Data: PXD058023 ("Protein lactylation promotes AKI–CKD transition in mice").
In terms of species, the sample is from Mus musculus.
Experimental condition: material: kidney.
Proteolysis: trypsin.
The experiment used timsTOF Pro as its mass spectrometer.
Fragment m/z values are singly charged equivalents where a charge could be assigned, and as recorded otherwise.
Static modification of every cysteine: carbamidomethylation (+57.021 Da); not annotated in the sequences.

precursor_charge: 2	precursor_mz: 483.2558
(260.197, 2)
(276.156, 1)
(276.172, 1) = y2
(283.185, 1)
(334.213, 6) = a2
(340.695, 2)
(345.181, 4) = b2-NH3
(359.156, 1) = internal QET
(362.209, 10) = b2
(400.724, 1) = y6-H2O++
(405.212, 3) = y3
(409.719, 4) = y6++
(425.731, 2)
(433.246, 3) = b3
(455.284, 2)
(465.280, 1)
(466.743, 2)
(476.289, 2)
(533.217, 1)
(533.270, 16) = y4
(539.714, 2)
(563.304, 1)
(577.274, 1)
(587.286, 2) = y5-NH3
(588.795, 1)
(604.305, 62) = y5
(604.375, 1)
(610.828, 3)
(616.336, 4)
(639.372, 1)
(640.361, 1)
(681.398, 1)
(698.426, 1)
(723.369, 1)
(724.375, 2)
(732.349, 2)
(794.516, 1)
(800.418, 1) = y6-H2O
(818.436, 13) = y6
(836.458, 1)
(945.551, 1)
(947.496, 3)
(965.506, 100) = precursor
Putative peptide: FK(+86.04)AQETR
Match probability: 90%
Modified residues: hydroxyisobutyrylation on K2; Chemical formula: C42H68N12O14; Theoretical neutral mass: 964.4978 Da; Precursor error: -0.8 ppm; Intensity explained: 83%; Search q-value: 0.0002; Protein: CDGSH iron-sulfur domain-containing protein 3, mitochondrial (Cisd3, B1AR13); Protein positions: 97-103